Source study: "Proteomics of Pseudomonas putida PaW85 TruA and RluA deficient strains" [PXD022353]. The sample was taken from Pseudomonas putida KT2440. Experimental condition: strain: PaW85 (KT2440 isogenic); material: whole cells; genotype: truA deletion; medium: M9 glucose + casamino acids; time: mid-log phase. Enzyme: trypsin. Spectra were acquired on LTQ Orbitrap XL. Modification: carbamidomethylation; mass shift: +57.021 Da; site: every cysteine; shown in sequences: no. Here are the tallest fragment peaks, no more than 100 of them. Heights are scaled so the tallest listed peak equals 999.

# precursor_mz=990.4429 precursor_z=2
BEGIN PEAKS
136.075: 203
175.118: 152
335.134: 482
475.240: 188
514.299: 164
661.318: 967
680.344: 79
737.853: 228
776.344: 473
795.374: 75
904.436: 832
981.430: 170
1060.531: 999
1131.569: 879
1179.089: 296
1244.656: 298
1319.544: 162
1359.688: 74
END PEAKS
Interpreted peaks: y1 +R = 175.118, y3 +WN = 475.240, y4 +W = 661.318, y5 +D = 776.344, y6 +K = 904.436, y8 +GV = 1060.531, y9 +A = 1131.569, y10 +L = 1244.656, y11 +D = 1359.688, y11++ = 680.344, y12++ +D = 737.853, y13++ +D = 795.374, b13 = 1319.544, precursor-H2O++ = 981.430
Top hit: SSTDDDDLAGVKDWWNR
Estimated confidence: secure
Mods: none; Calculated monoisotopic mass: 1978.8657 Da; Share of listed intensity explained: 83%; Backbone bonds with an ion: 11 of 16; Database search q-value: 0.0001; Organism: Pseudomonas putida; Precursor neutral mass: 1978.871 Da; Order taken from the database: S1-D4, G10-V11, W15-N16